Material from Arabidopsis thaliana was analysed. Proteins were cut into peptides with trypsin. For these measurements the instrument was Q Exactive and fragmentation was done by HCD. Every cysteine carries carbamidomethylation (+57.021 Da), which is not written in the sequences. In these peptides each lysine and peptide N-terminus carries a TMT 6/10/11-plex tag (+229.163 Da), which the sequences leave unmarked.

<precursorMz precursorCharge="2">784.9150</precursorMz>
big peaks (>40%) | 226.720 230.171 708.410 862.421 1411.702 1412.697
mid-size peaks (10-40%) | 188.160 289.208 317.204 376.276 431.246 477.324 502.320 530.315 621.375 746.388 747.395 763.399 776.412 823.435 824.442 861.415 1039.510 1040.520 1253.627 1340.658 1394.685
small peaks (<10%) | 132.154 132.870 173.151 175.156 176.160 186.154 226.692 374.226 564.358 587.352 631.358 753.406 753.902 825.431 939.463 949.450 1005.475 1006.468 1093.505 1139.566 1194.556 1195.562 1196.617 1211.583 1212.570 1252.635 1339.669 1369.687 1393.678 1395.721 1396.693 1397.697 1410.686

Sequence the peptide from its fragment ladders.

The precursor ion at m/z 784.9150 carries charge 2+, so its neutral mass is 1567.815 Da.

From the C-terminus, the y series, with water plus one proton (19.018) as its origin:
y1 376.276: +357.258 = K(+229.16)
y2 477.324: +101.048 = T
y3 564.358: +87.034 = S
y4 621.375: +57.017 = G
y5 708.410: +87.035 = S
y6 823.435: +115.025 = D
y8 1039.510: +216.075 = a mass that would fit D + T, or E + S
y 1252.635: +213.125 = a mass that would fit G + R, or N + V
From the final y ion to the whole peptide (MH+): 316.19 = S with the terminal +229.16

Reading from the N-terminal end, the b series starts at a proton (1.007):
b1 317.204: +316.197 = S with the terminal +229.16
b2 374.226: +57.022 = G
b3 431.246: +57.020 = G
b4 530.315: +99.069 = V
b5 631.358: +101.043 = T
b6 746.388: +115.030 = D
b7 861.415: +115.027 = D
b9 1005.475: +144.060 = a mass that would fit G + S
Final b -> MH+ less water: 545.34 = an open gap

The peptide in the match is SGGVTDDSGSTK, at 1567.810 Da by calculation.

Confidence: 90%
Fragment matches: cleaved tag (230.171); y5 (708.410); b7 (861.415); b6 (746.388); b1 (317.204); y6 isotope (824.442); y6 (823.435); y1 (376.276); b4 (530.315); b3 (431.246); a4 (502.320); y2 (477.324); a1 (289.208); y8 (1039.510); y4 (621.375); y3 (564.358); b2 (374.226); b5 (631.358); y6 2nd isotope (825.431); b9 isotope (1006.468); b9 (1005.475); y11 (1252.635)